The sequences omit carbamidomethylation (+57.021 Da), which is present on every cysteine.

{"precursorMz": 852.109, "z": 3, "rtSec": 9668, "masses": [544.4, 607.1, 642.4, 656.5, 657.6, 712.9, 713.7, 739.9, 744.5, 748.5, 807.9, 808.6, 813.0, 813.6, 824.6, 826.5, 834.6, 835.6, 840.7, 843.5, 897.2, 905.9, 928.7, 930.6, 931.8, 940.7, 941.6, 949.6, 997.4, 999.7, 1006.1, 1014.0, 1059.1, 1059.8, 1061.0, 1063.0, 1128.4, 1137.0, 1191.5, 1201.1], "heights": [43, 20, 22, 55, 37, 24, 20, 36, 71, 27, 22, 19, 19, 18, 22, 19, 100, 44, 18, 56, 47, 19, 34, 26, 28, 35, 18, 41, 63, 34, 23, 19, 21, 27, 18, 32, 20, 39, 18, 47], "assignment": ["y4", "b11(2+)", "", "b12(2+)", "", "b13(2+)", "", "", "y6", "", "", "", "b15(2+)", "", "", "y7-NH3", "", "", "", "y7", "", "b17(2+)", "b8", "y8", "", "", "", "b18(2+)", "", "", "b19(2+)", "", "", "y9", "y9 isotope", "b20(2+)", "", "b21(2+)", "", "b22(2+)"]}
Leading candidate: FVEAQHSENLGVIAESVSLNFQK[Label:13C(6)15N(2)] (confidence 99%)
PTMs: a heavy SILAC label on K23
Monoisotopic mass: 2553.2955 Da
Matched intensity: 47%
Cleavages seen: 13 of 22
Stretches of unproven order: F1-E8, N9-G11

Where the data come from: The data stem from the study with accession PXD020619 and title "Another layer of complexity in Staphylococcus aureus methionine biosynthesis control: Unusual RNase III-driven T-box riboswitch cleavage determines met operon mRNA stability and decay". The biological material was derived from Staphylococcus aureus subsp. aureus str. Newman. Digested with trypsin. The peptide ions were fragmented by CID. MS2 resolution: low (0.5 m/z tolerance).